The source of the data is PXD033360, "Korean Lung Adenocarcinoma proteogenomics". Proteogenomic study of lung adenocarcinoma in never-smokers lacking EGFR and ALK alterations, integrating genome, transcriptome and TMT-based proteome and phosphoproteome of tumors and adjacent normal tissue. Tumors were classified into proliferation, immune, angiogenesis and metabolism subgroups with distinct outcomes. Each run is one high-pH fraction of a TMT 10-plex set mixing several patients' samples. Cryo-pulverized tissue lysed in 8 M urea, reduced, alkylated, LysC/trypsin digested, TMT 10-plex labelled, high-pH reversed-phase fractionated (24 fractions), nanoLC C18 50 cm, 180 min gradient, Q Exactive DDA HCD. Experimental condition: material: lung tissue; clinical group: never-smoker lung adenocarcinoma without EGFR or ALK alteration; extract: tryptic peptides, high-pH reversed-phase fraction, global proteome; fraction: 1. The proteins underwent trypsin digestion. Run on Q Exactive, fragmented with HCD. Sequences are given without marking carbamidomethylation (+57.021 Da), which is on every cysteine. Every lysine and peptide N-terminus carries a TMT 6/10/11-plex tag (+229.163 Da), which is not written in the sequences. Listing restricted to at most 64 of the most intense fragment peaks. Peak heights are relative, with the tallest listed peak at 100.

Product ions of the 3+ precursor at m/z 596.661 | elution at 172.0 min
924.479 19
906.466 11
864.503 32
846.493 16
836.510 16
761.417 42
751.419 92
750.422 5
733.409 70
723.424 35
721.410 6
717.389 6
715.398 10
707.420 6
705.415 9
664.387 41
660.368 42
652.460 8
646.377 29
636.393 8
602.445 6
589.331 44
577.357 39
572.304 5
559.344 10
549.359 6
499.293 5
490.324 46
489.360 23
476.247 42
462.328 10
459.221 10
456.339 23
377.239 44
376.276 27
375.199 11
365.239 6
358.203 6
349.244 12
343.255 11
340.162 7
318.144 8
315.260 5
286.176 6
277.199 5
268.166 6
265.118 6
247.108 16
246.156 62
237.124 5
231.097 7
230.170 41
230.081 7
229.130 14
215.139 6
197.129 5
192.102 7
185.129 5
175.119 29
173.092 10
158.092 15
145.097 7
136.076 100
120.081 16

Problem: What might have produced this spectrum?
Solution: FLSSSLYTALTEAR
Est. probability: 99%
Competing matches: none

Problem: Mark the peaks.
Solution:
mz,ion
120.081,imm F
136.076,imm Y
145.097,TA-CO internal
158.092,y1-NH3
173.092,TA internal
175.119,y1
185.129,AL internal
197.129,LT-H2O internal
215.139,LT internal
229.130,y2-NH3
230.170,whole tag
231.097,TE internal
237.124,YT-CO internal
246.156,y2
247.108,YT-H2O internal
265.118,YT internal
268.166,TAL-H2O internal
286.176,TAL internal
349.244,a1
375.199,y3
377.239,b1
459.221,y4-NH3
462.328,a2
476.247,y4
490.324,b2
549.359,a3
559.344,b3-H2O
572.304,y5-NH3
577.357,b3
589.331,y5
636.393,a4
646.377,b4-H2O
660.368,y6
664.387,b4
723.424,a5
733.409,b5-H2O
751.419,b5
761.417,y7
836.510,a6
846.493,b6-H2O
864.503,b6
906.466,y8-H2O
924.479,y8

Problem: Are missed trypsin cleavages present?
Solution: There are none.